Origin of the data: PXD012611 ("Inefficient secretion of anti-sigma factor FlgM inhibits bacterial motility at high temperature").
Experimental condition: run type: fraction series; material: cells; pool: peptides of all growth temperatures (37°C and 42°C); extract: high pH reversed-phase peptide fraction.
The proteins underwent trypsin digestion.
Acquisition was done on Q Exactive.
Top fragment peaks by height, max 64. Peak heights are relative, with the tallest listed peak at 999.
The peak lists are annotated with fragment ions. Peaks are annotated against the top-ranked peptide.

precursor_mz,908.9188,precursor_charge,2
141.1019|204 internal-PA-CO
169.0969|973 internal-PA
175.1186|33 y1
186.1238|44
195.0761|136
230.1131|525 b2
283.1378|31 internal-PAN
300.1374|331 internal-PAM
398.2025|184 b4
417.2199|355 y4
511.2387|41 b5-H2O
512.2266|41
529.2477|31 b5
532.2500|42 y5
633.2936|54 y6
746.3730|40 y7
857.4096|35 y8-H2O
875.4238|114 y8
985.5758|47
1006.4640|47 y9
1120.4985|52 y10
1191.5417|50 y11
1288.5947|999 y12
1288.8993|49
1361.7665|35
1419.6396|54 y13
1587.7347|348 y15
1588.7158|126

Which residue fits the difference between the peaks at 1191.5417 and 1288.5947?
The separation is 97.0530, consistent with proline (P) at residue mass 97.0528.

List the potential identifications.
TQPAMPANMELTDGGQR, 0.99

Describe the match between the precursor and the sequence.
The calculated m/z comes out at 908.9195, for an error of -0.7 ppm.

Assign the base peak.
m/z: 1288.5947 | Ion: y12 | Description: the last 12 residues (PANMELTDGGQR), charge 1+